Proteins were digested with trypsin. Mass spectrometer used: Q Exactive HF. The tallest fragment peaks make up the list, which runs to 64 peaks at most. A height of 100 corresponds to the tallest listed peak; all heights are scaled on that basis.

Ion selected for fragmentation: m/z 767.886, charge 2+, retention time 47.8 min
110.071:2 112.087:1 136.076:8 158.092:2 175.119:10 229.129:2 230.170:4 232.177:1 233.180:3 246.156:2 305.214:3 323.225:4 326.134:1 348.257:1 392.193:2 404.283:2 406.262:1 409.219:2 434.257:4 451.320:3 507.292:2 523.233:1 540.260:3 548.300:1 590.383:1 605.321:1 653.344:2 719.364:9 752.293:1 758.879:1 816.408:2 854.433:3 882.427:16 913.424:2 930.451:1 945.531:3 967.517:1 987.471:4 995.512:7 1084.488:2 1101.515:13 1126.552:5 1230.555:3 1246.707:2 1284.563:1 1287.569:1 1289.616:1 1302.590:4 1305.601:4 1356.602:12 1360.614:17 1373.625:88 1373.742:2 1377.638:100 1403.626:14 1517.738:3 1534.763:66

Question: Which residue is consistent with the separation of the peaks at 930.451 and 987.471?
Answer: gap=57.020; residue=glycine (G); residue mass=57.021

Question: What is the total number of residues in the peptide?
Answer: Its length is 10 residues.

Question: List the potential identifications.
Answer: [TMTpro]-ENGNYIMYAR [confident, 99%]

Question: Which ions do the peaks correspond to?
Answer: 175.119 = y1 | 246.156 = y2 | 409.219 = y3 | 540.260 = y4 | 653.344 = y5 | 816.408 = y6 | 930.451 = y7 | 987.471 = y8 | 1101.515 = y9 | 434.257 = b1 | 548.300 = b2 | 605.321 = b3 | 719.364 = b4 | 882.427 = b5 | 995.512 = b6 | 1126.552 = b7 | 1289.616 = b8 | 158.092 = y1-NH3 | 229.129 = y2-NH3 | 392.193 = y3-NH3 | 523.233 = y4-NH3 | 913.424 = y7-NH3 | 1084.488 = y9-NH3 | 406.262 = a1 | 854.433 = a5 | 967.517 = a6 | 758.879 = precursor-H2O^2 | 1534.763 = precursor | 112.087 = immonium R-NH3 | 136.076 = immonium Y | 305.214 = intact tag